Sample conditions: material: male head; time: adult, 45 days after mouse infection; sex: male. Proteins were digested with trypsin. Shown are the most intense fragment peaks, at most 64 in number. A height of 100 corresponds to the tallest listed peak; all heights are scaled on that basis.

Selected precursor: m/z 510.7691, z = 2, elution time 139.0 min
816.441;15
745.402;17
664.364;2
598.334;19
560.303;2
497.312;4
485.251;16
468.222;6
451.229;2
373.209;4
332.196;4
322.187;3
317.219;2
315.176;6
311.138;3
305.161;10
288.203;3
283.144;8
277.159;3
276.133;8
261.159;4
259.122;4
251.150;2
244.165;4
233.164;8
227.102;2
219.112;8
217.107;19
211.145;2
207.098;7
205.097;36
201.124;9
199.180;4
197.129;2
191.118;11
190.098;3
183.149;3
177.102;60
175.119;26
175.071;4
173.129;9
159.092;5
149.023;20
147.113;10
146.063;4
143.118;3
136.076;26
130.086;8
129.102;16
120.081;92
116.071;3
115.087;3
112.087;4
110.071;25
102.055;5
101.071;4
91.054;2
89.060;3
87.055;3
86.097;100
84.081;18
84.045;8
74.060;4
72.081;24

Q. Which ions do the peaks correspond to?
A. 175.119 (y1 +R), 322.187 (y2 +F), 485.251 (y3 +Y), 598.334 (y4 +I), 745.402 (y5 +F), 373.209 (y5^2), 816.441 (y6 +A), 205.097 (b2 +GF), 276.133 (b3 +A), 305.161 (y2-17), 468.222 (y3-17), 177.102 (a2), 191.118 (internal-FA-28), 219.112 (internal-FA), 233.164 (internal-FI-28), 261.159 (internal-FI), 283.144 (internal-YF-28), 311.138 (internal-YF), 332.196 (internal-AFI), 86.097 (imm. L/I), 112.087 (imm. R-17), 120.081 (imm. F), 136.076 (imm. Y)

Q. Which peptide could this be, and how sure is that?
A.
  GFAFIYFR, confident, 99%